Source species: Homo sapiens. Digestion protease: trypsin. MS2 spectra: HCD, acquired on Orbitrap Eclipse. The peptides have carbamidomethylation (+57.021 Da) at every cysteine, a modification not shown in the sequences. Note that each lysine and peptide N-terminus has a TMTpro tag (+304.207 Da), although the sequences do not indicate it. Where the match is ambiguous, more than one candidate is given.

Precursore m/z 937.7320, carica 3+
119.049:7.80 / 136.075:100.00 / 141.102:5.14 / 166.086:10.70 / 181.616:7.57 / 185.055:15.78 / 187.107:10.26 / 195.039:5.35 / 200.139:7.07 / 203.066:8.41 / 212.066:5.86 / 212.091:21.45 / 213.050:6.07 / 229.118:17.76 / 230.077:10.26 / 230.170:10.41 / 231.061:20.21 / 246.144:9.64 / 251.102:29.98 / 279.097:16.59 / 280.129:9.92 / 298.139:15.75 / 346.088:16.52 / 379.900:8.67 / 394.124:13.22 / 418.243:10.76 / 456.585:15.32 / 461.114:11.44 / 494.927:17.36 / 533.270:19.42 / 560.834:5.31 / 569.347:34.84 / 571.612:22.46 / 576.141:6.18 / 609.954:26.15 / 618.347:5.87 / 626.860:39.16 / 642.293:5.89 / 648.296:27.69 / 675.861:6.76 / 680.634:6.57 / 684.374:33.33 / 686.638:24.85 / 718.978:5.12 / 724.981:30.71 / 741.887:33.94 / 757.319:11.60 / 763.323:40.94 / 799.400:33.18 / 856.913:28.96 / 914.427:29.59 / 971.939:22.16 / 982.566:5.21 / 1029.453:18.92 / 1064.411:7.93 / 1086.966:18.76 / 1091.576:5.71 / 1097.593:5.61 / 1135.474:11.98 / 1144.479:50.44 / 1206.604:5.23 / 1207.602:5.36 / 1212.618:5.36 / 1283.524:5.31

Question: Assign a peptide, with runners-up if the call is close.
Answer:
1. KREDDDDDDDDDDDYDNL 0.99

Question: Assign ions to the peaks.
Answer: 136.075 [imm(Y)], 1144.479 [b14++], 626.860 [b5++], 569.347 [b4++], 741.887 [b7++], 684.374 [b6++], 799.400 [b8++], 251.102 [int(DY-CO)], 914.427 [b10++], 856.913 [b9++], 971.939 [b11++], 231.061 [int(DD)], 1029.453 [b12++], 1086.966 [b13++], 229.118 [y2-NH3], 279.097 [int(DY)], 346.088 [int(DDD)], 394.124 [int(DDY)], 1135.474 [b14-H2O++], 461.114 [int(DDDD)], 230.077 [int(DN)], 246.144 [y2], 203.066 [int(DD-CO)], 675.861 [b6-NH3++], 618.347 [b5-NH3++], 560.834 [b4-NH3++], 1283.524 [b16++]

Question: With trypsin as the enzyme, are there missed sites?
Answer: The count is 2, after K1 and R2.

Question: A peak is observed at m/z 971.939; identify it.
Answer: The signal at m/z 971.939 corresponds to b11++, namely the first 11 residues (KREDDDDDDDD), charge 2+.

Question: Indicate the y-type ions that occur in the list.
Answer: y2.